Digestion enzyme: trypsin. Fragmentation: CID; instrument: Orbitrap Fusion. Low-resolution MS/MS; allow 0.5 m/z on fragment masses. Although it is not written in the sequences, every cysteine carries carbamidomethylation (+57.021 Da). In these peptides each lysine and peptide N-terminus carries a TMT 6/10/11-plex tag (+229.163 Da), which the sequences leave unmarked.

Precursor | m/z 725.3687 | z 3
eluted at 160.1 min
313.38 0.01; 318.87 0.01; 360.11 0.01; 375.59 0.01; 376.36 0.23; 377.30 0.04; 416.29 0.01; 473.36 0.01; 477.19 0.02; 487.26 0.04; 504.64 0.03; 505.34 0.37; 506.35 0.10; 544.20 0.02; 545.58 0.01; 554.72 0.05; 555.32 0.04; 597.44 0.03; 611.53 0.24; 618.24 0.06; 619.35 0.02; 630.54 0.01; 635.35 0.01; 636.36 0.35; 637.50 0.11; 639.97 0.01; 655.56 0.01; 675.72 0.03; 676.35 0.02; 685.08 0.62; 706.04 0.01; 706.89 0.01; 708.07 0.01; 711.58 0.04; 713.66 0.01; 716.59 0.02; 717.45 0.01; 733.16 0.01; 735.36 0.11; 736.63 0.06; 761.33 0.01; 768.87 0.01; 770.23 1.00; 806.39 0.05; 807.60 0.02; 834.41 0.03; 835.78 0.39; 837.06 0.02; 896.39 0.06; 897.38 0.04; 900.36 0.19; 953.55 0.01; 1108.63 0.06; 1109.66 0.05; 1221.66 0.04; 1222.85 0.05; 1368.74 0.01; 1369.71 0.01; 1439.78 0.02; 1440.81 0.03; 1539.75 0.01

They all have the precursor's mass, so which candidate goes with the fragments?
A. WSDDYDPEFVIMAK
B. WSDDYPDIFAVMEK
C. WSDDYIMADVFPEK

B.

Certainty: confident
Explained peaks: b11++ at 770.23 | b9++ at 685.08 | b12++ at 835.78 | y2 at 505.34 | y3 at 636.36 | b8++ at 611.53 | y1 at 376.36 | b13++ at 900.36 | y3 iso1 at 637.50 | y4 at 735.36 | y2 iso1 at 506.35 | b5 at 896.39 | b7 at 1108.63 | b3 at 618.24 | b7++ at 554.72 | y5 at 806.39 | b7 iso1 at 1109.66 | b8 at 1221.66 | y1 iso1 at 377.30 | b10-H2O++ at 711.58 | y2-H2O at 487.26 | b5 iso1 at 897.38 | b9-H2O++ at 675.72 | b10 at 1439.78